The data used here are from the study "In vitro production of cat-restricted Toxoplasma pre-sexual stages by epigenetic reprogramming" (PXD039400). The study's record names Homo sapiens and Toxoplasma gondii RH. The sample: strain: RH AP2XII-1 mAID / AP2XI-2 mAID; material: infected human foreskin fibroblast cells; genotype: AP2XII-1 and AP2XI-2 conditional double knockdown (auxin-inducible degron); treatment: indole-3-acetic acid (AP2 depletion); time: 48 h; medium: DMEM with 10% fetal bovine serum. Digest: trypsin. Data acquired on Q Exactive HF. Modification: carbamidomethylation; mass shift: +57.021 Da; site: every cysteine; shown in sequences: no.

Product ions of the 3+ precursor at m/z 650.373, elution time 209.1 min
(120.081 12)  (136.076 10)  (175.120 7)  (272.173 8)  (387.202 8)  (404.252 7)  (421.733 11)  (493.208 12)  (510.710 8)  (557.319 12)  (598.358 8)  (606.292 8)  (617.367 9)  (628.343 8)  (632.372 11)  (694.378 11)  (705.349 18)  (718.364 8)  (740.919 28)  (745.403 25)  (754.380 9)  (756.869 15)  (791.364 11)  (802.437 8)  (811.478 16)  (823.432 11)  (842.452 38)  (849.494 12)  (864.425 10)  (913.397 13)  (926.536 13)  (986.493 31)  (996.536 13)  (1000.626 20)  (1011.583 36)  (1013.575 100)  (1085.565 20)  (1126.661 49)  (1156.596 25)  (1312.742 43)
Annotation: 598.358: y5, 926.536: y8 +TNI, 1013.575: y9 +S, 1126.661: y10 +L, 1312.742: y11 +W, 740.919: y13^2+ +PA, 404.252: y7-H2O^2+, 996.536: y9-NH3, 387.202: int. WLS
Putative IDs:
1. AAVNLPAWLSTNIRPTPK - 0.90
Modifications: none
Calculated monoisotopic mass: 1948.0894 Da
Bond coverage: 6 of 17
Measured neutral mass: 1948.097 Da